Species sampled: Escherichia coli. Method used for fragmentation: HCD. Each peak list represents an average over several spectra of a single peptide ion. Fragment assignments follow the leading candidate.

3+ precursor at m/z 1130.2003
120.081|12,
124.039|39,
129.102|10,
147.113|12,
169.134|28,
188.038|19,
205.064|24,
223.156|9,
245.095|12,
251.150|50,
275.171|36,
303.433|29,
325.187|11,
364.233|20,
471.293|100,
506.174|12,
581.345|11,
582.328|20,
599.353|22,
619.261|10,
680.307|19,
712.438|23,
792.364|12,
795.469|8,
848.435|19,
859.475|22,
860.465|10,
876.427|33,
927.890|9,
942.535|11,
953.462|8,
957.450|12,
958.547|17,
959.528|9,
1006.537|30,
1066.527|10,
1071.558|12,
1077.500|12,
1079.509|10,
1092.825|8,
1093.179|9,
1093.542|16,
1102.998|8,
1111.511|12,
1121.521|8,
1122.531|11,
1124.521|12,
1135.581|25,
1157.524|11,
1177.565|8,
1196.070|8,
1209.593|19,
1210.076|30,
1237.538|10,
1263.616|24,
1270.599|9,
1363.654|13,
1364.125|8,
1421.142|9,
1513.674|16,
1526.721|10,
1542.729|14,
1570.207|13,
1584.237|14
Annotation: y7 = 792.36, y10 = 1077.50, b2 = 251.15, b3 = 364.23, a2 = 223.16, precursor-17(3+) = 1124.52, imm. F = 120.08
Proposed peptide: LHINADGTQATFIDDAGEQKWAVDSIADC[+57.0215]AR
Reliability: low, 60%
Alternatives: none